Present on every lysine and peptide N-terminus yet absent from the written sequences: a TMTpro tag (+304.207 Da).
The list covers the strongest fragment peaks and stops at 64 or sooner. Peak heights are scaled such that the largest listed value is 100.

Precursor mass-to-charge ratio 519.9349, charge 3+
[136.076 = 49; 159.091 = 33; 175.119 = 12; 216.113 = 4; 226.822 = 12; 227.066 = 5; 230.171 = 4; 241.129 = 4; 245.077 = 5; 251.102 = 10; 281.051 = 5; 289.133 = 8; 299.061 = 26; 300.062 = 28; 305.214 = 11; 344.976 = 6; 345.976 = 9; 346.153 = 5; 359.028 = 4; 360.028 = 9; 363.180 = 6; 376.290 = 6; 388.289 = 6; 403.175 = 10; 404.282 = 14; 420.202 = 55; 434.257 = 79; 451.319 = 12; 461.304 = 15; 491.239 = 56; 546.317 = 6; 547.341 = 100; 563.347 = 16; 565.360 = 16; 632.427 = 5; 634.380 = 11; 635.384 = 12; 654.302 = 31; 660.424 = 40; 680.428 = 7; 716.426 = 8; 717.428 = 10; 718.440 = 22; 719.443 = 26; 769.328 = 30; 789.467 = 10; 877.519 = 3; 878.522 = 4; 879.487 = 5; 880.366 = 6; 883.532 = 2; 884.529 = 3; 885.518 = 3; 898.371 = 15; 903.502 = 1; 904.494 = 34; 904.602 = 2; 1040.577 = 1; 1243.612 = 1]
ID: EILEDYAGGMR
P(correct): 99%
Runners-up: none close
Modified residues: only the fixed ones; Error: -0.0 ppm; Bonds covered: 9 of 10; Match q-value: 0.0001; Observed mass: 1556.783 Da; Order not fixed by the main ion series: G9-M10
What each peak is: y1 175.12, y3 363.18, y4 420.20, y5 491.24, y6 654.30, y7 769.33, y8 898.37, b1 434.26, b2 547.34, b3 660.42, b4 789.47, b5 904.49, y2-NH3 289.13, y3-NH3 346.15, y4-NH3 403.18, y8-H2O 880.37, a3 632.43, internal-ED-H2O 227.07, internal-ED 245.08, immonium Y 136.08, whole tag 305.21

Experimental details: Cleaved with trypsin. Mass spectrometer used: Orbitrap Fusion Lumos.